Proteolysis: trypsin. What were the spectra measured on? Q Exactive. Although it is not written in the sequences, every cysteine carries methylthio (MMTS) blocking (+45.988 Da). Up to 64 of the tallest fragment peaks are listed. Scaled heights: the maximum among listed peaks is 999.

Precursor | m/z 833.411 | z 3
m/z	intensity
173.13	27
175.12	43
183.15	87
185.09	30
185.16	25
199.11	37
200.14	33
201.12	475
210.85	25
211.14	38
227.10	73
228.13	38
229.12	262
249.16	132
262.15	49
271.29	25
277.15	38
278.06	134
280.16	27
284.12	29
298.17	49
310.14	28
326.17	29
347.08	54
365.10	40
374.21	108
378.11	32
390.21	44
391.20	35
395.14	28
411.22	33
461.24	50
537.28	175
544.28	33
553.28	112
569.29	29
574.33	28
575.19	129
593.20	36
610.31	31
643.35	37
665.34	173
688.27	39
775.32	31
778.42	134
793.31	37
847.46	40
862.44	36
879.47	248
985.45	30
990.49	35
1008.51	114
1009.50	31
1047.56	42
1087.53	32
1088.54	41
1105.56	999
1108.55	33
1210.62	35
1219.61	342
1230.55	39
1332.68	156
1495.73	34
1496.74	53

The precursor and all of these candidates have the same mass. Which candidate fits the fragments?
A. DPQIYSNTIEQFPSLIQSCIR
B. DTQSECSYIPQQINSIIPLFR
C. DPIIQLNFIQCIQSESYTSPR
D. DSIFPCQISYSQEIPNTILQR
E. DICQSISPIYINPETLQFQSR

E.

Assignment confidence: probable, 90%
Annotation: 175.12 = y_1+, 262.15 = y_2+, 390.21 = y_3+, 537.28 = y_4+, 665.34 = y_5+, 778.42 = y_6+, 879.47 = y_7+, 1008.51 = y_8+, 1105.56 = y_9+, 553.28 = y_9++, 1219.61 = y_10+, 610.31 = y_10++, 1332.68 = y_11+, 229.12 = b_2+, 378.11 = b_3+, 593.20 = b_5+, 793.31 = b_7+, 862.44 = y_7-NH3+, 990.49 = y_8-H2O+, 1088.54 = y_9-NH3+, 544.28 = y_9-H2O++, 575.19 = b_5-H2O+, 688.27 = b_6-H2O+, 775.32 = b_7-H2O+, 985.45 = b_9-H2O+, 201.12 = a_2+, 183.15 = PI-CO internal, 185.09 = SP internal, 199.11 = PE-CO internal, 200.14 = IN-CO internal, 211.14 = PI internal, 227.10 = PE internal, 228.13 = IN internal, 249.16 = IY-CO internal, 277.15 = IY internal, 278.06 = CQ internal, 280.16 = ISP-H2O internal, 298.17 = ISP internal, 347.08 = CQS-H2O internal, 365.10 = CQS internal, 374.21 = PIY internal, 391.20 = YIN internal, 461.24 = SPIY internal, 569.29 = PETLQ internal